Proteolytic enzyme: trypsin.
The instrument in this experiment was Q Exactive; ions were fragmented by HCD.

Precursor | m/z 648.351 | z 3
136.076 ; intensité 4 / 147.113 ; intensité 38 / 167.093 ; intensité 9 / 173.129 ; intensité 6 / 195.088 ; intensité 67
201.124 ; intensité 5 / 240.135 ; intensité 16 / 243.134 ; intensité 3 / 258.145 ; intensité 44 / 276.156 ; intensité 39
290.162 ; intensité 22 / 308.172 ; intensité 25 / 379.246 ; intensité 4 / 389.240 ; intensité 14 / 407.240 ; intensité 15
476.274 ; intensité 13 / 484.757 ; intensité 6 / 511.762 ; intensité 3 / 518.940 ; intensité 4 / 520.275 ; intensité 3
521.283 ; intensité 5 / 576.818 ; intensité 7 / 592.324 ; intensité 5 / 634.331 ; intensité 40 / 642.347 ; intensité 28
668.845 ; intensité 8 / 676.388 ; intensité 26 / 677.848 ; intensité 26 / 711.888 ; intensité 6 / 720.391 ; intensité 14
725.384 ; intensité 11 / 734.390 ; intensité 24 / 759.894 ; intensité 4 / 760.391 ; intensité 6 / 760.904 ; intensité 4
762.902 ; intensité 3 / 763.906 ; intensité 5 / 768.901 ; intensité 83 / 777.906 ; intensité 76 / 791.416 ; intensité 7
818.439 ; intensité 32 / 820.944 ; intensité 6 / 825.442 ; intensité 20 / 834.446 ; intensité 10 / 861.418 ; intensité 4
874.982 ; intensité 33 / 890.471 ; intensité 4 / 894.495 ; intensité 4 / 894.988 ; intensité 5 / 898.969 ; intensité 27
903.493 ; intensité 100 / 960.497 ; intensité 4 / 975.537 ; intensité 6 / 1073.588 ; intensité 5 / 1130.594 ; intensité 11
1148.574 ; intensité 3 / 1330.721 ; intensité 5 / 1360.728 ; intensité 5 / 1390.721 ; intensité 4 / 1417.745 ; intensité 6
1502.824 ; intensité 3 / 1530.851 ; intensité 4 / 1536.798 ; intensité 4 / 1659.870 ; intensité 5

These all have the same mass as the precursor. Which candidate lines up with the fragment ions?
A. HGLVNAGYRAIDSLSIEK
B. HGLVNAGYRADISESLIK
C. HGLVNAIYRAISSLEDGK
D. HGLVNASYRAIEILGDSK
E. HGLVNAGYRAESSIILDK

(A)
Count the b and y ions that match: 27 for A, 19 for B, 13 for C, 13 for D and 16 for E.

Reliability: confident
Peak labels: 147.113 [y1] | 276.156 [y2] | 389.240 [y3] | 476.274 [y4] | 676.388 [y6] | 791.416 [y7] | 975.537 [y9] | 711.888 [y13++] | 1536.798 [y14] | 768.901 [y14++] | 818.439 [y15++] | 874.982 [y16++] | 903.493 [y17++] | 195.088 [b2] | 308.172 [b3] | 407.240 [b4] | 521.283 [b5] | 592.324 [b6] | 484.757 [b9++] | 520.275 [b10++] | 576.818 [b11++] | 634.331 [b12++] | 677.848 [b13++] | 734.390 [b14++] | 777.906 [b15++] | 834.446 [b16++] | 898.969 [b17++] | 258.145 [y2-H2O] | 759.894 [y14-H2O++] | 760.391 [y14-NH3++] | 894.495 [y17-H2O++] | 894.988 [y17-NH3++] | 290.162 [b3-H2O] | 511.762 [b10-NH3++] | 668.845 [b13-H2O++] | 725.384 [b14-H2O++] | 825.442 [b16-H2O++] | 167.093 [a2] | 379.246 [a4] | 642.347 [parent-H2O+++] | 173.129 [int SL-CO] | 201.124 [int SL] | 243.134 [int IE] | 136.076 [immonium Y]